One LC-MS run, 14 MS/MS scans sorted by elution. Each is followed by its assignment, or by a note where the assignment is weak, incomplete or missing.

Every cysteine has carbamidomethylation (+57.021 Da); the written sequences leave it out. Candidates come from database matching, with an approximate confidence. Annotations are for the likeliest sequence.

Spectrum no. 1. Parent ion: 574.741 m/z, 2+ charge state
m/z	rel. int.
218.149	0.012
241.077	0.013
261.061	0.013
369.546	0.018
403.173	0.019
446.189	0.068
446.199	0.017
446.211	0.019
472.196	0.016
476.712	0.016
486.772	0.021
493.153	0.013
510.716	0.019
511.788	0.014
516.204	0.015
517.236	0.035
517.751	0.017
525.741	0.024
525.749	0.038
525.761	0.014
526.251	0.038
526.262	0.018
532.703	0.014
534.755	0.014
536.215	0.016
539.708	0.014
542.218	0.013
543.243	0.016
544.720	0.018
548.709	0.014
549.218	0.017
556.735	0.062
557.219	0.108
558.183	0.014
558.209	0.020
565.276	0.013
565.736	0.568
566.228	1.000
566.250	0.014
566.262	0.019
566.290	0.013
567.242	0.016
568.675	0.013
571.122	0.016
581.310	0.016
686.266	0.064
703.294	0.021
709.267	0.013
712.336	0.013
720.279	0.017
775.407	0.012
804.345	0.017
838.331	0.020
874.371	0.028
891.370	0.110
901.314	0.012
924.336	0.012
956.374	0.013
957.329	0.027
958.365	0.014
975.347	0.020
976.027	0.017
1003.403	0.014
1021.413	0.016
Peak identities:
703.294 → y4+
804.345 → y5+
891.370 → y6+
510.716 → y7++
446.189 → b4+
686.266 → y4-NH3+
1003.403 → y7-NH3+
241.077 → b2-NH3+
557.219 → b5-H2O+
558.209 → b5-NH3+
957.329 → b7-NH3+
525.749 → precursor-H3PO4++
565.736 → precursor-H2O++
566.228 → precursor-NH3++
526.251 → precursor-H3PO4++ iso1
Putative peptide: QESTEY(ph)RR (firm, 99%)
Intensity explained: 72%

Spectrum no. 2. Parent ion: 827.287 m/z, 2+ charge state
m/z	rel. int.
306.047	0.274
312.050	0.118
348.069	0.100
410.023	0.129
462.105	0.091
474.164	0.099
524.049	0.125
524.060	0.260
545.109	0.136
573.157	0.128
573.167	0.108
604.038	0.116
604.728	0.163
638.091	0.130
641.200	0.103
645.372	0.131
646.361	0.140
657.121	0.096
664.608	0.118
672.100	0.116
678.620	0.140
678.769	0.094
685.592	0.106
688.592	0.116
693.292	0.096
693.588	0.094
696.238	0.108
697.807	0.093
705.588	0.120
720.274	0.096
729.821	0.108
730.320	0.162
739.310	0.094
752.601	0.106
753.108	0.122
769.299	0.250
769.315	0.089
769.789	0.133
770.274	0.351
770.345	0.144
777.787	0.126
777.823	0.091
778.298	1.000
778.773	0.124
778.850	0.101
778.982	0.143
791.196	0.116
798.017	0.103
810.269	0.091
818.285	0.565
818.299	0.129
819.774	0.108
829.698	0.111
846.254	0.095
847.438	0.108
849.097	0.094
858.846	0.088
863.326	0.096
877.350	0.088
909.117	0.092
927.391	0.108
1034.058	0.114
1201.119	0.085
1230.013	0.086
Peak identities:
846.254 → y6+
693.292 → b7+
877.350 → b9-H3PO4+
778.298 → precursor-H3PO4++
818.285 → precursor-H2O++
Putative peptide: DGYGGSRDS(ph)Y(ph)SSSR (speculative, 15%); else DGYGGSRDS(ph)YS(ph)SSR (speculative, 10%); else DGYGGSRDS(ph)YSS(ph)SR (speculative, 5%); else DGYGGSRDS(ph)YSSS(ph)R (speculative, 5%)
The doubt is over which residue is modified.

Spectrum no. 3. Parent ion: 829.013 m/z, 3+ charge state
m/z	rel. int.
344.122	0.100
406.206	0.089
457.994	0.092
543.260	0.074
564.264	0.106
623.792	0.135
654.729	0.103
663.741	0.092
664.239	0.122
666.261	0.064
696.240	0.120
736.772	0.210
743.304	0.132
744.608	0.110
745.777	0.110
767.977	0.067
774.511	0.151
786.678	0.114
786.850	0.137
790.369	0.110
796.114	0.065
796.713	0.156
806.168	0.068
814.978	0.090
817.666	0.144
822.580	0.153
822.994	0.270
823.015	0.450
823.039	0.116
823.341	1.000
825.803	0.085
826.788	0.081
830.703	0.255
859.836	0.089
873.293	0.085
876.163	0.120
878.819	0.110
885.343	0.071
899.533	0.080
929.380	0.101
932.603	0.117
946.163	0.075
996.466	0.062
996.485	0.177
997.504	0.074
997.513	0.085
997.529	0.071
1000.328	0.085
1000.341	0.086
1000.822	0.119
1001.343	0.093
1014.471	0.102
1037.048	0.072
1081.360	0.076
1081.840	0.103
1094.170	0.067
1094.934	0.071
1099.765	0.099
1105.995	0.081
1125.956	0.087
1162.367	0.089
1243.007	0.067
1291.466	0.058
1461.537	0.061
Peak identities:
406.206 → y4+
543.260 → y5+
996.485 → y9+
623.792 → y11++
743.304 → y19+++
663.741 → b11++
885.343 → b8-H3PO4+
654.729 → b11-H2O++
736.772 → b12-NH3++
823.015 → precursor-H2O+++
823.341 → precursor-NH3+++
1243.007 → precursor++
664.239 → b11++ iso1
Putative peptide: EQSS(ph)YHGNQQSYPQEVHGSSR (speculative, 35%); else EQSSY(ph)HGNQQSYPQEVHGSSR (speculative, 25%); else EQS(ph)SYHGNQQSYPQEVHGSSR (speculative, 20%); else EQSSYHGNQQSY(ph)PQEVHGSSR (speculative, 5%)
The doubt is over which residue is modified.

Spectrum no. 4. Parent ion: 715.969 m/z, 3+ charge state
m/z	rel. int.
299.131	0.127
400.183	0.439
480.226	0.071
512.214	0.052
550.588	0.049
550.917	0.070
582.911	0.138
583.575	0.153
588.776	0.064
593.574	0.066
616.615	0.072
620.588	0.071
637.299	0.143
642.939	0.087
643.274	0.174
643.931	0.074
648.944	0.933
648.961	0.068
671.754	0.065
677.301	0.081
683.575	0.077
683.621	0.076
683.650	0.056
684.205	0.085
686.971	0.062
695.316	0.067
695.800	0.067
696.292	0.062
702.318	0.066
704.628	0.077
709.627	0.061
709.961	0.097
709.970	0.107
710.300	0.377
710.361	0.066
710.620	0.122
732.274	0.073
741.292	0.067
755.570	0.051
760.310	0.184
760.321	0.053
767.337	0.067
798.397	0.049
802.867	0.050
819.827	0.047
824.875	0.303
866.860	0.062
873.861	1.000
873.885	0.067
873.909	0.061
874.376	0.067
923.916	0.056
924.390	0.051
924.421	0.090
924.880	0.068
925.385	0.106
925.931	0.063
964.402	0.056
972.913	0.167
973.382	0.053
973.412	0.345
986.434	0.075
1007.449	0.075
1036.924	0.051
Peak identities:
873.861 → y15++
924.390 → y16++
972.913 → y17++
648.944 → y17+++
299.131 → b3+
400.183 → b4+
1007.449 → y9-NH3+
824.875 → y15-H3PO4++
923.916 → y17-H3PO4++
964.402 → y17-NH3++
709.961 → precursor-H2O+++
710.300 → precursor-NH3+++
677.301 → PGEHQQ internal
924.421 → y17-H3PO4++ iso1
973.412 → y17++ iso1
Putative peptide: SNPTPMEPTS(ph)PGEHQQNSK (speculative, 35%); else SNPTPMEPTSPGEHQQNS(ph)K (speculative, 20%)
The doubt is over which residue is modified.

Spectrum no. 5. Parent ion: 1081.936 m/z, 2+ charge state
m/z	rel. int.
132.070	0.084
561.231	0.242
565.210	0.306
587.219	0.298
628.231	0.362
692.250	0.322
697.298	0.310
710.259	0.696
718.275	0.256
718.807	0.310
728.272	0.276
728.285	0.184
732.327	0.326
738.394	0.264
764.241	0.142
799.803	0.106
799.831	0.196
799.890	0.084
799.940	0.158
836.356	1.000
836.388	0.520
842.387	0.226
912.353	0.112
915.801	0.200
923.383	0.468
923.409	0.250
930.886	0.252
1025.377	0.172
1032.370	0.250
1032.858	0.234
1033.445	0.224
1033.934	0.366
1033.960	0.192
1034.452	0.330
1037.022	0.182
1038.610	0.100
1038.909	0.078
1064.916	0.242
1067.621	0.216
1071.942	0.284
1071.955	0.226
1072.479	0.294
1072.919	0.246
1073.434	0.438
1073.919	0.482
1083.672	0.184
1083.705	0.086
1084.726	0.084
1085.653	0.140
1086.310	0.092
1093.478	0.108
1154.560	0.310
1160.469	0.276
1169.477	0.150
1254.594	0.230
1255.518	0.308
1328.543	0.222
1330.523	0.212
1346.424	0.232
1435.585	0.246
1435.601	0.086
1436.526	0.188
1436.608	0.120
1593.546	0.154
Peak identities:
836.356 → y8+
923.383 → y9+
1435.585 → y14+
799.831 → y15++
565.210 → b6+
728.272 → b7+
912.353 → b9+
710.259 → b7-H2O+
1072.919 → precursor-H2O++
Putative peptide: STDSSSYPSPCASPSPPSS(ph)GK (speculative, 35%); else STDSSSYPSPCASPS(ph)PPSSGK (speculative, 30%); else STDSSSYPSPCASPSPPS(ph)SGK (speculative, 25%)
The doubt is over which residue is modified.

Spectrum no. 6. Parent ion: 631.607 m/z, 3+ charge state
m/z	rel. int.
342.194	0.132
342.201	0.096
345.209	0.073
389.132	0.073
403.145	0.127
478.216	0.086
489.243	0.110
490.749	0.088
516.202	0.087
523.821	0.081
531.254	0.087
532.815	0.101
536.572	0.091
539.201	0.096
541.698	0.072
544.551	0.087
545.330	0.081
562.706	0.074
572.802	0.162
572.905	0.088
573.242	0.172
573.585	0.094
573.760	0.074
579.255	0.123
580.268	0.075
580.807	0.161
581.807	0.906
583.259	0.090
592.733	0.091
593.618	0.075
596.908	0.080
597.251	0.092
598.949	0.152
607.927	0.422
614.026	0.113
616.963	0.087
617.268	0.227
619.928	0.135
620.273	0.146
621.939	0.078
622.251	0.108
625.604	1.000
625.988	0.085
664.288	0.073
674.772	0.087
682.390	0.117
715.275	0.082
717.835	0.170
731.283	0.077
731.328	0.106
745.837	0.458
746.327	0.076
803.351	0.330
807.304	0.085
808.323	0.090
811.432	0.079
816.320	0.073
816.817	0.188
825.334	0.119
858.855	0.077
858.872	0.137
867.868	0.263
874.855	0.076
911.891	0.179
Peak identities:
617.268 → y11++
803.351 → y15++
867.868 → y16++
573.242 → b6+
858.872 → y16-H2O++
598.949 → precursor-H3PO4+++
625.604 → precursor-H2O+++
Putative peptide: SAESPTSPVTS(ph)ETGSTFK (speculative, 20%); else SAESPTSPVTSET(ph)GSTFK (speculative, 15%); else SAESPTSPVTSETGS(ph)TFK (speculative, 10%); else SAESPTSPVT(ph)SETGSTFK (speculative, 10%)
The doubt is over which residue is modified.

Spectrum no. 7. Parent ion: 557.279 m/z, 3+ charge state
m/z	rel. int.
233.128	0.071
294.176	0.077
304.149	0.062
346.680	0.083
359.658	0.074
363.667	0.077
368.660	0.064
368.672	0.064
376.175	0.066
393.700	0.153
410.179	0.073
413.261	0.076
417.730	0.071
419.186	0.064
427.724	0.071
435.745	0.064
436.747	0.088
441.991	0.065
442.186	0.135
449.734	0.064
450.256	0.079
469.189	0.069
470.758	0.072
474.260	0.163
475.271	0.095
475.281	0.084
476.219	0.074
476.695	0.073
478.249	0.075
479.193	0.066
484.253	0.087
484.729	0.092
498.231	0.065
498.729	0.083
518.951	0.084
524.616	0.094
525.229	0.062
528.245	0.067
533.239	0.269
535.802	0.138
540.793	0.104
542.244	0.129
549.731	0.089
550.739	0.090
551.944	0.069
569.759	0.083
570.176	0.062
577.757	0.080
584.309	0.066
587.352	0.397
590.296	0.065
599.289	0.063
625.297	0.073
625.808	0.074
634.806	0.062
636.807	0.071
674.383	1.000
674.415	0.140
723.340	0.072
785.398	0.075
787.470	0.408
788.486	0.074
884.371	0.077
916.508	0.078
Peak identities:
474.260 → y4+
587.352 → y5+
294.176 → y5++
674.383 → y6+
787.470 → y7+
916.508 → y8+
413.261 → b3+
442.186 → b7++
498.729 → b8++
542.244 → b9++
368.660 → b6-H2O++
785.398 → b7-H3PO4+
449.734 → b8-H3PO4++
533.239 → b9-H2O++
625.297 → b11-H2O++
524.616 → precursor-H3PO4+++
Putative peptide: RKQS(ph)SSEISLAVER (tentative, 40%); else RKQSS(ph)SEISLAVER (speculative, 30%); else RKQSSS(ph)EISLAVER (speculative, 20%)
The doubt is over which residue is modified.

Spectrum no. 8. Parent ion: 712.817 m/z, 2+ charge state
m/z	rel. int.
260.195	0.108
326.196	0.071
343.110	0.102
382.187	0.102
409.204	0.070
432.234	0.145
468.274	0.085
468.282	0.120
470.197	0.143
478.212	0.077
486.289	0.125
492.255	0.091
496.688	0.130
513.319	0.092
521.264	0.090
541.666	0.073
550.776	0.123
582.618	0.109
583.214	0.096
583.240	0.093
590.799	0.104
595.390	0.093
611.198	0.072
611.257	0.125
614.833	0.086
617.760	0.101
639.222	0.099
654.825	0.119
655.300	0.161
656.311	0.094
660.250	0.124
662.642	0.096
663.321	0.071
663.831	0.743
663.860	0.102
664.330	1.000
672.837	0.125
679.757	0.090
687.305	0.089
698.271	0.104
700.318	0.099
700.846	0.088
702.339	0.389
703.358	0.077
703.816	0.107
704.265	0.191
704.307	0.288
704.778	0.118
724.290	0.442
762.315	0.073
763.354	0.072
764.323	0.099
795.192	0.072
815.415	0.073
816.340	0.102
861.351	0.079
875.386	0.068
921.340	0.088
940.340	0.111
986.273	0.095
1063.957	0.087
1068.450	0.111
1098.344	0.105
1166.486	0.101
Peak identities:
260.195 → y2+
486.289 → y4+
611.257 → b5+
583.214 → b9++
468.282 → y4-H2O+
478.212 → b4-H2O+
921.340 → b7-H2O+
663.831 → precursor-H3PO4++
703.816 → precursor-H2O++
704.307 → precursor-NH3++
664.330 → precursor-H3PO4++ iso1
Putative peptide: RHDSDT(ph)FPELK (fair, 70%); else RHDS(ph)DTFPELK (speculative, 15%)
The doubt is over which residue is modified.

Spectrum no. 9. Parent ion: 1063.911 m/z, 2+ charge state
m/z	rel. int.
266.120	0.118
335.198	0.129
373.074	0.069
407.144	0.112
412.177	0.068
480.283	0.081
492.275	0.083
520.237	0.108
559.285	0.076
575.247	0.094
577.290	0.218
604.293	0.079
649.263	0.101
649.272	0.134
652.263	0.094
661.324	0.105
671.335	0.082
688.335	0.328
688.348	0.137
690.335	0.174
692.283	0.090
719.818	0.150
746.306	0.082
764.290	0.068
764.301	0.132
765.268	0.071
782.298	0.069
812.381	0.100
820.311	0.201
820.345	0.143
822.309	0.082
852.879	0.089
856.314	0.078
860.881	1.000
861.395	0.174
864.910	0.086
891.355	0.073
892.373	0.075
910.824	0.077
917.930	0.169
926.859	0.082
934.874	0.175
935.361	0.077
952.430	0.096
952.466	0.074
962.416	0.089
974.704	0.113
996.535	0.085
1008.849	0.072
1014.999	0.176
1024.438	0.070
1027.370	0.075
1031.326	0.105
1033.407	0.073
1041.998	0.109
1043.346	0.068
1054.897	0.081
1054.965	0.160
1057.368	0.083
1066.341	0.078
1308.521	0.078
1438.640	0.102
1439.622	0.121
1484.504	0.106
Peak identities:
577.290 → y5+
820.311 → y6+
891.355 → y7+
407.144 → b3+
649.272 → b5+
764.290 → b6+
1054.897 → precursor-H2O++
Putative peptide: MQM(ox)LEDEDDLAY(ph)AETEK (tentative, 55%); else M(ox)QMLEDEDDLAY(ph)AETEK (speculative, 35%)
The doubt is over which residue is modified.

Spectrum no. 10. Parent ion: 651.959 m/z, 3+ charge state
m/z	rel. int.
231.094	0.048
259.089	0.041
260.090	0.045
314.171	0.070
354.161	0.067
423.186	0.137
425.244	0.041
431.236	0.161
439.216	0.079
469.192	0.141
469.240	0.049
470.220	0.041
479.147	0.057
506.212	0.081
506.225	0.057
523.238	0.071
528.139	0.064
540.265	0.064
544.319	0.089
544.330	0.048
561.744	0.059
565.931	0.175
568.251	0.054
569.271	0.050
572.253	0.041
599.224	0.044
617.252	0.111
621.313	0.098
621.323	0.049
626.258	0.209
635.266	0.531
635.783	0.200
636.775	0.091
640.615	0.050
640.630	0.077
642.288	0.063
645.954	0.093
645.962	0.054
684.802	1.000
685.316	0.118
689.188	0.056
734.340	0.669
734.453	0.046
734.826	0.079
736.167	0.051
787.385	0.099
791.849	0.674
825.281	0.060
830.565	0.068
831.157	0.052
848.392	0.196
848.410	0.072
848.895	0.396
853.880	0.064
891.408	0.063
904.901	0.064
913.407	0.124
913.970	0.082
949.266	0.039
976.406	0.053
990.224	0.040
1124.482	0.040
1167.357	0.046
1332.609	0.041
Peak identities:
431.236 → y3+
544.319 → y4+
506.225 → y7++
635.266 → y9++
684.802 → y10++
734.340 → y11++
791.849 → y12++
848.392 → y13++
565.931 → y13+++
259.089 → b2+
561.744 → y8-H2O++
626.258 → y9-H2O++
354.161 → b3-H2O+
469.192 → b4-H2O+
231.094 → a2+
645.954 → precursor-H2O+++
314.171 → DVV internal
848.895 → y13++ iso1
Putative peptide: EELDVVEESHY(ph)IQQR (firm, 98%)
Intensity explained: 60%

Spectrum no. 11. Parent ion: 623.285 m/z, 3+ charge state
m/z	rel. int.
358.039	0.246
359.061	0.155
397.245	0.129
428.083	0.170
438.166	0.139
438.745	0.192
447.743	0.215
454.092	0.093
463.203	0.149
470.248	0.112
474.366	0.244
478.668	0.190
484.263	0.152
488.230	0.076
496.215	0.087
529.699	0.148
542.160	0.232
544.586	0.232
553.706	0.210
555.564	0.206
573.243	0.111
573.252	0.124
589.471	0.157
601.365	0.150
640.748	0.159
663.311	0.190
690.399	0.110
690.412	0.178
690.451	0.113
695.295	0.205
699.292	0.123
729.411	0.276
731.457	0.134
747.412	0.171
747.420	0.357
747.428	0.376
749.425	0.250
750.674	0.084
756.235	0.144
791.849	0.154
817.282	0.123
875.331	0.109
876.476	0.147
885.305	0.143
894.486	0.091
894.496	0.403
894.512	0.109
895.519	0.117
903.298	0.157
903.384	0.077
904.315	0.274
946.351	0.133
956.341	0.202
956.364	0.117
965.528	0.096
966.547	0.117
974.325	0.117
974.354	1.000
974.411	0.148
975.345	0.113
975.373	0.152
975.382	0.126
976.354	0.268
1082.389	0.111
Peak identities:
690.399 → y6+
747.428 → y7+
894.496 → y8+
447.743 → y8++
965.528 → y9+
573.252 → b5+
903.298 → b7+
974.354 → b8+
729.411 → y7-H2O+
876.476 → y8-H2O+
438.745 → y8-H2O++
885.305 → b7-H2O+
956.341 → b8-H2O+
478.668 → b8-H2O++
946.351 → a8+
Putative peptide: KEEADY(ph)SAFGTDTLIK (good, 90%)
Intensity explained: 33%

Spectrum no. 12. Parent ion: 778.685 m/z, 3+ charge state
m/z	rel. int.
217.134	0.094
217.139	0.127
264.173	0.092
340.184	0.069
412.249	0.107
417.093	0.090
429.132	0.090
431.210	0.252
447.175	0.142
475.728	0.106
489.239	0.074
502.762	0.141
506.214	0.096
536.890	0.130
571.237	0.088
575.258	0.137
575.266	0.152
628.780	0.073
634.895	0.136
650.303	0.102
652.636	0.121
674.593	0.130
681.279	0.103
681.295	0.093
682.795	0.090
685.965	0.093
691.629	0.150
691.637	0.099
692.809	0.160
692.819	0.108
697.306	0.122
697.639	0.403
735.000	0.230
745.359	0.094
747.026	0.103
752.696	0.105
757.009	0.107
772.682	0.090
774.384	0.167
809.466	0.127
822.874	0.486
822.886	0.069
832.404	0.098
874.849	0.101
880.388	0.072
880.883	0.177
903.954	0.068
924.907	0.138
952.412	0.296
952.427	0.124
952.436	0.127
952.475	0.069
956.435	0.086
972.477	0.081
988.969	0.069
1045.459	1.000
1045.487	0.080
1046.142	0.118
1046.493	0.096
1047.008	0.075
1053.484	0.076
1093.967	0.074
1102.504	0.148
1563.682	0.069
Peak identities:
475.728 → y8++
692.819 → y12++
822.874 → y14++
880.388 → y15++
952.412 → y17++
1045.459 → y18++
697.306 → y18+++
735.000 → y19+++
431.210 → b3+
575.266 → b5+
692.809 → b12++
1045.487 → b19-H3PO4++
217.139 → a2+
772.682 → precursor-H2O+++
Putative peptide: MLWGSDPYPHAEPQQATT(ph)PK (tentative, 55%); else MLWGSDPYPHAEPQQAT(ph)TPK (speculative, 20%); else MLWGSDPY(ph)PHAEPQQATTPK (speculative, 10%)
The doubt is over which residue is modified.

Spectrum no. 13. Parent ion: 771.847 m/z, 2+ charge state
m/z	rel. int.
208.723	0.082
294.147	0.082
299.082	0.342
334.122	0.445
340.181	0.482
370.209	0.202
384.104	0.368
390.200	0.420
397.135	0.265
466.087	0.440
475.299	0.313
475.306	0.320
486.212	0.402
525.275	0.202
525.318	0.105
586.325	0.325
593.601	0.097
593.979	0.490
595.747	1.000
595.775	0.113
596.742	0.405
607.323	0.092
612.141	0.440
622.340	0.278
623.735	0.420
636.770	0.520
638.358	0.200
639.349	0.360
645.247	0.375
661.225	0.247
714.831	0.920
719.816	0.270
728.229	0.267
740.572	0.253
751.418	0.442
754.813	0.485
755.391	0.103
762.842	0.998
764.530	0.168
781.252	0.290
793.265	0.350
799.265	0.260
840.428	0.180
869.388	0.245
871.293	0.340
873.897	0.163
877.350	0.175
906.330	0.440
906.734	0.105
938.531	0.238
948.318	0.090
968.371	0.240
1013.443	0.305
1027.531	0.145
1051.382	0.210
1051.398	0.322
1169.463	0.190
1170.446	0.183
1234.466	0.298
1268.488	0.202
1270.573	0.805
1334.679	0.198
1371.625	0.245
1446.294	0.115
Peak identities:
638.358 → y5+
1027.531 → y8+
1270.573 → y9+
1371.625 → y10+
714.831 → y11++
1169.463 → b9+
1051.382 → b8-NH3+
762.842 → precursor-H2O++
Putative peptide: NGTY(ph)EFLYTVQK (good, 95%)
Intensity explained: 18%

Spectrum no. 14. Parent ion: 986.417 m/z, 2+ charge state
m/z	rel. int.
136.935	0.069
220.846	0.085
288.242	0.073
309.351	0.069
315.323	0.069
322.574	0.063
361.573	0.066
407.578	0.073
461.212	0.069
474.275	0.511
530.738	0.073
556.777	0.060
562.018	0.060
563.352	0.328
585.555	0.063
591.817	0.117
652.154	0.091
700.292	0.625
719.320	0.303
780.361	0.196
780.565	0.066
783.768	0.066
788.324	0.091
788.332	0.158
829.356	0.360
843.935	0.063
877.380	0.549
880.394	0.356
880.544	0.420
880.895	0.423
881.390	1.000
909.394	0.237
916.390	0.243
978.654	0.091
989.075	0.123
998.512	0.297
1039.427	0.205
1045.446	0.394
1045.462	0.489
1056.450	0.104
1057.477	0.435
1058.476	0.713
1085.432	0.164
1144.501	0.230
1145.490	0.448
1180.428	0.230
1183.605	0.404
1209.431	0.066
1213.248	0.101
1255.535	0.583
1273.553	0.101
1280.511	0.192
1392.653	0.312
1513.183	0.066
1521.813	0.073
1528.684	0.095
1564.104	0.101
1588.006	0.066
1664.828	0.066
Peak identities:
474.275 → y4+
788.332 → y6+
916.390 → y7+
1045.446 → y8+
1144.501 → y9+
1273.553 → y10+
1056.450 → b9+
1255.535 → b11+
909.394 → b8-H2O+
Putative peptide: GYSYDLEVEQAY(ph)DLAR (good, 90%)
Intensity explained: 19%

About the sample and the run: The sample was sourced from Homo sapiens. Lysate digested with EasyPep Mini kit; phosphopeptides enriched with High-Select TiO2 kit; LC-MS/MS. The protease used was trypsin.